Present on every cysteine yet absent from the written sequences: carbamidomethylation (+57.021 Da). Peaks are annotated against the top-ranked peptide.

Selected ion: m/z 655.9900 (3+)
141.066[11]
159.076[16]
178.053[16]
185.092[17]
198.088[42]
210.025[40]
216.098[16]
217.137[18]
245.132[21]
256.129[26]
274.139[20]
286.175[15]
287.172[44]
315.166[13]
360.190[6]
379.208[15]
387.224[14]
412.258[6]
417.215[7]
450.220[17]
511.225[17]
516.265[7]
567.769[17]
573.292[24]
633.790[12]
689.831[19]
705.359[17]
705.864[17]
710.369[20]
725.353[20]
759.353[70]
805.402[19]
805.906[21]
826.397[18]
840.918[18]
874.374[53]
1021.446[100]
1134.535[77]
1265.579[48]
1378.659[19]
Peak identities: 379.208 is y3 | 516.265 is y4 | 573.292 is y5 | 759.353 is y7 | 874.374 is y8 | 1021.446 is y9 | 511.225 is y9^2 | 1134.535 is y10 | 567.769 is y10^2 | 1265.579 is y11 | 1378.659 is y12 | 689.831 is y12^2 | 725.353 is y13^2 | 826.397 is y15^2 | 159.076 is b2 | 216.098 is b3 | 315.166 is b4 | 141.066 is b2-H2O | 198.088 is b3-H2O | 287.172 is a4 | 217.137 is internal LM-CO | 245.132 is internal LM | 256.129 is internal TTA-H2O | 274.139 is internal TTA | 286.175 is internal TAL | 387.224 is internal TTAL | 417.215 is internal TALM
Possible sequences:
  ASGVTTALMLFDGEGHGFR, probability 99%
Mods: none | Molecular formula: C86H132N24O27S | Theoretical neutral mass: 1964.9414 Da | Precursor mass error: +3.4 ppm | Intensity explained: 77% | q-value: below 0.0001 | Taxon: Caenorhabditis elegans | Observed mass: 1964.948 Da

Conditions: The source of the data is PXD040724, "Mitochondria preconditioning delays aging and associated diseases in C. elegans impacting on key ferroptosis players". Origin (species): Caenorhabditis elegans. Experimental condition: material: whole worms; extract: tryptic digest of worm lysate. Protein digestion was performed with trypsin. MS used: Q Exactive.